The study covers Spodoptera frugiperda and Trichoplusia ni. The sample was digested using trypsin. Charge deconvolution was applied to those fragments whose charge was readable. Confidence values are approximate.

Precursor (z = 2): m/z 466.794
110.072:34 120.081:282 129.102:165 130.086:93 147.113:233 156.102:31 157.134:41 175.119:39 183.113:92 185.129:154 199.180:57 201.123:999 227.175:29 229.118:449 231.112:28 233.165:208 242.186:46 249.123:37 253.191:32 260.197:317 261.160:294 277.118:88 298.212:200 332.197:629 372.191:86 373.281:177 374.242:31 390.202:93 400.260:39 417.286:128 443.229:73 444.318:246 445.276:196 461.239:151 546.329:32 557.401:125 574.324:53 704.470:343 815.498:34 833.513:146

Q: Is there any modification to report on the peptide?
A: No modification to report.

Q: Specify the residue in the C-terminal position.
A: Lysine [K].

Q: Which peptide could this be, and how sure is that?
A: VEFIALLK [0.99]

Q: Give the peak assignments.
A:
- 147.113: y1 +K
- 260.197: y2 +L
- 373.281: y3 +L
- 444.318: y4 +A
- 557.401: y5 +I
- 704.470: y6 +F
- 833.513: y7 +E
- 229.118: b2 +VE
- 129.102: y1-H2O
- 130.086: y1-NH3
- 242.186: y2-H2O
- 815.498: y7-H2O
- 201.123: a2
- 157.134: internal IA-CO
- 185.129: internal IA
- 199.180: internal LL-CO
- 227.175: internal LL
- 233.165: internal FI-CO
- 249.123: internal EF-CO
- 261.160: internal FI
- 277.118: internal EF
- 298.212: internal IAL
- 332.197: internal FIA
- 372.191: internal EFI-H2O
- 390.202: internal EFI
- 461.239: internal EFIA
- 120.081: imm(F)

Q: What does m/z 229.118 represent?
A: Assignment for m/z 229.118: b2, i.e. the first 2 residues (VE), charge 1+.

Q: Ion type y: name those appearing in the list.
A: y1, y2, y3, y4, y5, y6 and y7.